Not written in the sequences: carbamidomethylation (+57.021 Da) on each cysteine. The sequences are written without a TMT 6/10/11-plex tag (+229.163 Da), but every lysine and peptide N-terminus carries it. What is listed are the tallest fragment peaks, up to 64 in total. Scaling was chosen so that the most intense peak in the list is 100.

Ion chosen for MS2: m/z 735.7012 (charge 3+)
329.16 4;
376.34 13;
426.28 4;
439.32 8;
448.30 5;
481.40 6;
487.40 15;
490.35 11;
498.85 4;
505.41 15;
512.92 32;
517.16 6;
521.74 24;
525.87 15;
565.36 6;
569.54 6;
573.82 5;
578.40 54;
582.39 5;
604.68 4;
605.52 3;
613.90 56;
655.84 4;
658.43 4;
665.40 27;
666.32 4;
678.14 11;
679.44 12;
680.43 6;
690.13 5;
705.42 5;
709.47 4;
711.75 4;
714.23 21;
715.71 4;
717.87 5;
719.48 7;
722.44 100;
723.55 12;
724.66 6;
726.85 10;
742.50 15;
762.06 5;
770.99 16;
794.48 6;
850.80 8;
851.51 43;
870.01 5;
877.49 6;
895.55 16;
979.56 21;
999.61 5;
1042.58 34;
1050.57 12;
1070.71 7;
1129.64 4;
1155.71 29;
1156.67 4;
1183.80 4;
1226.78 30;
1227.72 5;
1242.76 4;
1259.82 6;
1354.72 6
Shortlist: {"TSDFNTFLAQEGCT(+27.99)K": "90%"}
Mods: formylation on T14 | Calculated mass: 2204.0825 Da | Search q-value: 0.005 | Organism: Homo sapiens
Assigned peaks:
722.44 → y4
613.90 → b9++
578.40 → b8++
851.51 → y5
1042.58 → b7
512.92 → b7-H2O++
1226.78 → b9
1155.71 → b8
665.40 → y3
521.74 → b7++
979.56 → y6
895.55 → b6
770.99 → b12++
487.40 → y2-H2O
505.41 → y2
742.50 → b11++
525.87 → y7++
376.34 → y1
1050.57 → y7
723.55 → y4 13C
678.14 → b10++
490.35 → y6++
877.49 → b6-H2O
794.48 → b5
1354.72 → b10
705.42 → y4-NH3
582.39 → y8++
1227.72 → b9 13C
762.06 → b12-H2O++
1156.67 → b8 13C
655.84 → y9++
426.28 → y5++
666.32 → y3 13C

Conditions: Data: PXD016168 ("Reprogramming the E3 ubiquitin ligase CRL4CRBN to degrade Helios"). Source species: Homo sapiens. Experimental condition: run type: fraction series; strain: Jurkat; material: cells; health: T-cell acute lymphoblastic leukemia cell line; time: 4 hours; tmt channels: vehicle (DMSO) x3, ALV1 1 µM, ALV2 1 µM; fraction: 12. The protease used was trypsin. Acquisition details: instrument Orbitrap Fusion Lumos, fragmentation CID. Low-resolution MS/MS; allow 0.5 m/z on fragment masses.